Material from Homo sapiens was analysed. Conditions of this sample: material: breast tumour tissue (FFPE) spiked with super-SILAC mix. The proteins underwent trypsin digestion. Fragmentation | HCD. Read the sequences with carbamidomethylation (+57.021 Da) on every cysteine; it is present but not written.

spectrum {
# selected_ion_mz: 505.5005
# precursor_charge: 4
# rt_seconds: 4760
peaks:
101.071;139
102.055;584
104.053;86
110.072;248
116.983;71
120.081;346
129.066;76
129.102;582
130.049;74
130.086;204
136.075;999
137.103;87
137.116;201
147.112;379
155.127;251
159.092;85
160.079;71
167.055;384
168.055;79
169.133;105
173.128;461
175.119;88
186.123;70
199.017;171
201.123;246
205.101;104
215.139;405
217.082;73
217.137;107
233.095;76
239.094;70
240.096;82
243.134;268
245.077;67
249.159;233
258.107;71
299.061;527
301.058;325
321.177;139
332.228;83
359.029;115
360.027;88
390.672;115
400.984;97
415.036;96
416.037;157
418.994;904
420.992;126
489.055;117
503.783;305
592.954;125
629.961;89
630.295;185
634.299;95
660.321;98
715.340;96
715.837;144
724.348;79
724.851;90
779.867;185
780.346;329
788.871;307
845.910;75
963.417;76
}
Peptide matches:
- IESLEQEKVDEEEEGKK (confidence 99%)
Modifications: none; Monoisotopic mass: 2017.9692 Da; Error: +1.8 ppm; Explained intensity: 33%; From protein: Protein phosphatase 1 regulatory subunit 12A (PPP1R12A, O14974); Position in protein: 334-350; Measured neutral mass: 2017.973 Da
Fragment assignments: imm(E) = 102.055, y1-H2O = 129.102, a2 = 215.139, y1 = 147.112, y13-NH3++ = 780.346, y13++ = 788.871, b2 = 243.134, y1-NH3 = 130.086, b13++ = 779.867, y12-NH3++ = 715.837, imm(Q) = 101.071, y15+++ = 592.954, y11++ = 660.321, b12++ = 715.340, y12++ 13C = 724.851, y3 = 332.228, y12++ = 724.348, y8 = 963.417